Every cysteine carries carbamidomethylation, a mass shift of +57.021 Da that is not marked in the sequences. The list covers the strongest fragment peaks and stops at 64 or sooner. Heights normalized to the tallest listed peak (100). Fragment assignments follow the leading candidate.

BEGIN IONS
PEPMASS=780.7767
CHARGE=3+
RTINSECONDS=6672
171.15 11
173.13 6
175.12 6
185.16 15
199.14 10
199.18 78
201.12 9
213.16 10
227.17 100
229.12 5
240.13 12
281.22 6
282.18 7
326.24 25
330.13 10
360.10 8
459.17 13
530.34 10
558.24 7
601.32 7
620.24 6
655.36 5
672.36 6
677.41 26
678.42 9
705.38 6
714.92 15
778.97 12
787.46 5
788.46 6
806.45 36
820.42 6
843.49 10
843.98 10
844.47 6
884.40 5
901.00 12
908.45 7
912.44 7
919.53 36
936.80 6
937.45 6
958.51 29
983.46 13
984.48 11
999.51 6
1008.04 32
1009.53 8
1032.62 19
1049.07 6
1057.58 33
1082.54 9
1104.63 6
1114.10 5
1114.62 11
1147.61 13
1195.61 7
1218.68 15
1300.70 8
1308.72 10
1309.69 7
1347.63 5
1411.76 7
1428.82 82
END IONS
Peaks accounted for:
* 530.34 = y4+
* 677.41 = y5+ +F
* 806.45 = y6+ +E
* 919.53 = y7+ +L
* 1032.62 = y8+ +I
* 1218.68 = y10+ +AD
* 1428.82 = y12+ +PI
* 714.92 = y12++
* 778.97 = y13++ +K
* 843.49 = y14++ +E
* 901.00 = y15++ +D
* 958.51 = y16++ +D
* 1008.04 = y17++ +V
* 1057.58 = y18++ +V
* 1114.10 = y19++ +L
* 227.17 = b2+ +IL
* 326.24 = b3+ +V
* 655.36 = b6+ +VDD
* 1308.72 = b12+
* 601.32 = y10-NH3++
* 999.51 = y17-NH3++
* 1049.07 = y18-NH3++
* 1104.63 = b10-H2O+
* 199.18 = a2+
* 171.15 = internal VV-CO
* 185.16 = internal LV-CO
* 199.14 = internal VV
* 201.12 = internal DI-CO
* 213.16 = internal LV
* 229.12 = internal DI
* 282.18 = internal PIA
* 330.13 = internal VDD
* 360.10 = internal DDE
* 459.17 = internal VDDE
Leading candidate: ILVVDDEKPIADILEFNLRK, very high, 99%
Modified residues: none
Molecular formula: C107H178N26O32
Calculated mass: 2339.3100 Da
Precursor error: -0.8 ppm
Backbone bonds with an ion: 14 of 19
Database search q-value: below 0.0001
Source protein: Transcriptional regulatory protein WalR (BATR1942_18295, A0ABN3ZGA9)
Protein positions: 6-25
Organism: Bacillus atrophaeus
Measured neutral mass: 2339.308 Da

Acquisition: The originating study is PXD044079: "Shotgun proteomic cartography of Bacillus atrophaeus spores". This one is from Bacillus atrophaeus ATCC 9372. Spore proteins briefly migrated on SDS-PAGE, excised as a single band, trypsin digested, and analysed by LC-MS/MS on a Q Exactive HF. Conditions of this sample: strain: ATCC 9372; material: spores; extract: SDS-PAGE single band, trypsin digest. Digestion was done with trypsin. Tandem mass spectra were obtained on Q Exactive HF.